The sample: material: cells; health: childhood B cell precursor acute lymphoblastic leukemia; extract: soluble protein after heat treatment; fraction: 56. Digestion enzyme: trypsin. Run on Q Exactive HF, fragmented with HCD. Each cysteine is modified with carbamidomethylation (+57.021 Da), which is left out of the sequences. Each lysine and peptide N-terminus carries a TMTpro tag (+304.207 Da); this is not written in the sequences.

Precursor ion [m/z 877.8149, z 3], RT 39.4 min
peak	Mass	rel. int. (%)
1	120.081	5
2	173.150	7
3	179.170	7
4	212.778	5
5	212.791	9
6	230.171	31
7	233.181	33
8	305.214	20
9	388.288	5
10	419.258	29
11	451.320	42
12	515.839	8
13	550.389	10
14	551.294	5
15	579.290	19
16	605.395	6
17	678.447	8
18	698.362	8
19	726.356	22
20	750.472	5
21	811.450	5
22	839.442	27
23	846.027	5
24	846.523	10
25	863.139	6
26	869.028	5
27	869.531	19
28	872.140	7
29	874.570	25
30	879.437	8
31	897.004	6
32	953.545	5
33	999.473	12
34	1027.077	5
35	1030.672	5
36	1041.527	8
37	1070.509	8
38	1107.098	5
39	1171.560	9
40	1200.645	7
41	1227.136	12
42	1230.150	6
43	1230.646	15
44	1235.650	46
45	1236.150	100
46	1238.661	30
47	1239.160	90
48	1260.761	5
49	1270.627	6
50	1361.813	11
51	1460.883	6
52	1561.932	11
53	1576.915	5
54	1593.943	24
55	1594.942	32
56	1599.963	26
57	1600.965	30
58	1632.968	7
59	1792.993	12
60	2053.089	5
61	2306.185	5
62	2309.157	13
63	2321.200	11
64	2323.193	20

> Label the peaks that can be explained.
120.081 [imm(F)], 305.214 [tag ion], 419.258 [b1], 451.320 [y1], 515.839 [y6++], 550.389 [y2], 551.294 [a2], 579.290 [b2], 678.447 [y3], 698.362 [a3], 726.356 [b3], 811.450 [a4], 839.442 [b4], 872.140 [parent-NH3+++], 874.570 [y5], 879.437 [b12++], 897.004 [y13++], 953.545 [y14++], 999.473 [b5], 1027.077 [y15++], 1030.672 [y6], 1041.527 [b15++], 1070.509 [b6], 1107.098 [y16++], 1171.560 [b7], 1260.761 [y8], 1270.627 [b8], 1361.813 [y9], 1460.883 [y10], 1561.932 [y11], 1632.968 [y12], 1792.993 [y13]

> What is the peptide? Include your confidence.
NCFLCATVTTERPVQVK
Confidence: confident

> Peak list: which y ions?
y1, y2, y3, y5, y6, y8, y9, y10, y11, y12, y13, y14, y15 and y16.

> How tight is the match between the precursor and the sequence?
Since the calculated m/z is 877.8129, the error works out to +2.2 ppm.

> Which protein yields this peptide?
Exocyst complex component 1 (EXOC1, Q9NV70), residues 35 to 51.